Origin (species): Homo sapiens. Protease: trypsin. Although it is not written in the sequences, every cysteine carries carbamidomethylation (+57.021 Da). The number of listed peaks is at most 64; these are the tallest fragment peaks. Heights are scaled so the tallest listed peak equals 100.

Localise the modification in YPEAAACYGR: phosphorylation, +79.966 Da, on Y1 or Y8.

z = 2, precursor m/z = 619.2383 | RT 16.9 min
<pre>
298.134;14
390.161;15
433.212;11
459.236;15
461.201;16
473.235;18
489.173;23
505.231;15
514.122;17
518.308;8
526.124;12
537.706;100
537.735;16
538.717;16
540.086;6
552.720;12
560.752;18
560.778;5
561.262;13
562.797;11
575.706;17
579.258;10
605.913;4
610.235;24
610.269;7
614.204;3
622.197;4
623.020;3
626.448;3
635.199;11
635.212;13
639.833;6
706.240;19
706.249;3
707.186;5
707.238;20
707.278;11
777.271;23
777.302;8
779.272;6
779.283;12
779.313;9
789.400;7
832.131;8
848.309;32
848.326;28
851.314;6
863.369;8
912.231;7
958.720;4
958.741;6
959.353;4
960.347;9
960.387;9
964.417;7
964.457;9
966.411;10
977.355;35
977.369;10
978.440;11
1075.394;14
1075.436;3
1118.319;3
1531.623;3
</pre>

YPEAAACY[+79.9663]GR, modified at Y8. Putting the modification on Y8 matches y9^2 at 537.706, y7 at 848.309 and y8 at 977.355; putting it on Y1 does not.

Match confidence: 0.99
Assigned peaks: {"y9^2": 537.706, "y8": 977.355, "y7": 848.309, "precursor-H2O^2": 610.235, "y6": 777.271, "y5": 706.240, "b4": 461.201, "b3": 390.161, "y4": 635.199}